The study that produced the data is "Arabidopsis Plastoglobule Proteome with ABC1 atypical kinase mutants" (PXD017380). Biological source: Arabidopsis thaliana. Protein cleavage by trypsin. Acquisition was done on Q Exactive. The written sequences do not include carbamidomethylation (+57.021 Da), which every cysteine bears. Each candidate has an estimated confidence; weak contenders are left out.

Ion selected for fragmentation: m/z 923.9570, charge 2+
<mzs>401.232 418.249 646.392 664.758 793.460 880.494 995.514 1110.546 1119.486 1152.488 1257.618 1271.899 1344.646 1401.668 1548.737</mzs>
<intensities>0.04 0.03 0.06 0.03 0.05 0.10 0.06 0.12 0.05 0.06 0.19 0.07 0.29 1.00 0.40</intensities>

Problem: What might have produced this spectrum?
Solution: AGVAFGSFDDSFSLASLR
Certainty: 0.99

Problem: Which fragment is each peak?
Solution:
- 1401.668: y13
- 1548.737: y14
- 1344.646: y12
- 1257.618: y11
- 1110.546: y10
- 880.494: y8
- 995.514: y9
- 646.392: y6
- 793.460: y7